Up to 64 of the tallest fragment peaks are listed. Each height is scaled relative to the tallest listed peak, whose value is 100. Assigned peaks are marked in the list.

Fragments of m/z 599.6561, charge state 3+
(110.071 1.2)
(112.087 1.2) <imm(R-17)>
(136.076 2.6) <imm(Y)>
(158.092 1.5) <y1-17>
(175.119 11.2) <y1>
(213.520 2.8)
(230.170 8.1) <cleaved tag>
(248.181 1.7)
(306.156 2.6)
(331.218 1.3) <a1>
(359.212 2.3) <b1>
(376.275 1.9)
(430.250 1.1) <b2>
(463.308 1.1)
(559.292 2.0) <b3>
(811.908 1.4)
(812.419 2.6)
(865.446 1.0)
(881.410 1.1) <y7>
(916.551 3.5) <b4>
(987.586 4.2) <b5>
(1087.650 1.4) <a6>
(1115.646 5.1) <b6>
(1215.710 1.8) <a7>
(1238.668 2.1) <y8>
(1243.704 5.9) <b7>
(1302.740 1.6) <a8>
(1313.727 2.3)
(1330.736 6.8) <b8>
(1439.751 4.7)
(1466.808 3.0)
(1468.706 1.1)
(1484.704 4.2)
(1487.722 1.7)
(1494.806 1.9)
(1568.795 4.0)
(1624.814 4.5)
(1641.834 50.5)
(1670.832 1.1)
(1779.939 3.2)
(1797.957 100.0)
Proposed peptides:
#1 (tmt)-EAEK(tmt)AQQSYER, probability 0.99
Calculated mass: 1795.9470 Da | Share of listed intensity explained: 25% | Backbone bonds with an ion: 9 of 10 | Protein's organism: Homo sapiens | Order not fixed by the main ion series: Y9-E10

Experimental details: Species: Homo sapiens. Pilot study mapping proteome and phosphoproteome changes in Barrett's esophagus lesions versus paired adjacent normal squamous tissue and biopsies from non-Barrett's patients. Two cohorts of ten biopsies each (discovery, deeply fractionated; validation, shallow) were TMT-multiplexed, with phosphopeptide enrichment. Sample details: material: esophageal biopsy; multiplexed: Barrett's esophagus, paired adjacent normal and non-Barrett's control biopsies. The digesting enzyme was trypsin. The data come from Q Exactive HF-X. Peaks come from MaxQuant's processed lists, in which most multiply charged fragments are given as 1+.